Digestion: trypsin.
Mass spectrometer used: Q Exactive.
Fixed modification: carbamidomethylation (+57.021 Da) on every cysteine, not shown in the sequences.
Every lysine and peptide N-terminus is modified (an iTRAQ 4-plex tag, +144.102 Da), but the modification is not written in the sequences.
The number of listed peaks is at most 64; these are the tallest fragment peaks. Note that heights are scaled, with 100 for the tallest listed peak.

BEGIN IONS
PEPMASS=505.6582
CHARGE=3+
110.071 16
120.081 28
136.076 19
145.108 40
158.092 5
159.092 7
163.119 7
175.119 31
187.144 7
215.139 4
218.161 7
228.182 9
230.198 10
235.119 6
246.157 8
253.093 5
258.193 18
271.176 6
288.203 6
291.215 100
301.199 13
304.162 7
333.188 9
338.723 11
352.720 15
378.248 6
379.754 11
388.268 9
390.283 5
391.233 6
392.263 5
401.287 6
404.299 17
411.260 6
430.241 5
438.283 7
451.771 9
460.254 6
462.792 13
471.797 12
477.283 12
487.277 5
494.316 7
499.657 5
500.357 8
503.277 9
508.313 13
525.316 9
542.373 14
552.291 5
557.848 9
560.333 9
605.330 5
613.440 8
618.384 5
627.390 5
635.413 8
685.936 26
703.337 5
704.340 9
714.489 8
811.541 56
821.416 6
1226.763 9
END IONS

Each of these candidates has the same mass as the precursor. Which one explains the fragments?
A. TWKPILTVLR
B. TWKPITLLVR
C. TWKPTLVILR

C fits best.

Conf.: high, 99%
Fragment assignments:
y1	175.119
y2	288.203
y3	401.287
y4	500.357
y5	613.440
y6	714.489
y7	811.541
y8 2+	542.373
y9 2+	635.413
b1	246.157
b3 2+	352.720
b5 2+	451.771
b6 2+	508.313
b7 2+	557.848
y1-NH3	158.092
y2-NH3	271.176
a1	218.161
prec-H2O 3+	499.657
internal PTLV	411.260
imm. W	159.092
whole tag	145.108